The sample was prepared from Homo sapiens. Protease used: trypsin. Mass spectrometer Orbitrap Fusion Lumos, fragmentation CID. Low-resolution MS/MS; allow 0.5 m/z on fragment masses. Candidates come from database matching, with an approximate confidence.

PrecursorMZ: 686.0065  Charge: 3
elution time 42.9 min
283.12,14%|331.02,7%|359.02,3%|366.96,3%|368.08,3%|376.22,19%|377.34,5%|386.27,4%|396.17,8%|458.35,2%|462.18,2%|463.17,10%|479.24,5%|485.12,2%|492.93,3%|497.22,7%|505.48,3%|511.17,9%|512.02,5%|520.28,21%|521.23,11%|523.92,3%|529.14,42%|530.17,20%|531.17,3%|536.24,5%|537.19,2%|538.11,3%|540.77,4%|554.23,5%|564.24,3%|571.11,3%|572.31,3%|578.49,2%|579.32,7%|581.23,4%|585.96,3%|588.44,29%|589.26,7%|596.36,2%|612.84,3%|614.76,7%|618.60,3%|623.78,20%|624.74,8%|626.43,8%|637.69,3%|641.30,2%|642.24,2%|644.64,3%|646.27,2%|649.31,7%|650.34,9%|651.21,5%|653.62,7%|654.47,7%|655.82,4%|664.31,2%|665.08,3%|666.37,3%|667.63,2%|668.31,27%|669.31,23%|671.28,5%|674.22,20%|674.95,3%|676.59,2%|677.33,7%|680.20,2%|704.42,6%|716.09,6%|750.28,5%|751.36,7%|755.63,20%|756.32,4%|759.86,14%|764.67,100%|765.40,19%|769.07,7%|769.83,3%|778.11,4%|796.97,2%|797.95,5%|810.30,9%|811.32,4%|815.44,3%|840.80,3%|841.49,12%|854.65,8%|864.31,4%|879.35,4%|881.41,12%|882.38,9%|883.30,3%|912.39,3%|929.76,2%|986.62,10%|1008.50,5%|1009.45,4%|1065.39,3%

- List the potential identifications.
  SQDPTPPSAPQEATEGSK(+229.16) - 0.99

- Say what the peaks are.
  {"764.67": "y13 2+", "529.14": "b5", "588.44": "y9 2+", "520.28": "y3", "623.78": "y10 2+", "530.17": "b5 isotope", "376.22": "y1", "759.86": "b15-H2O 2+", "881.41": "b9", "463.17": "y2", "511.17": "b5-H2O", "810.30": "b8", "649.31": "y4", "331.02": "b3", "377.34": "y1 isotope", "750.28": "y5", "811.32": "b8 isotope"}

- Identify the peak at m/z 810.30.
  Ion: b8. m/z: 810.30. Corresponds to the first 8 residues (SQDPTPPS), charge 1+.

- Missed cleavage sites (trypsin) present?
  No, none.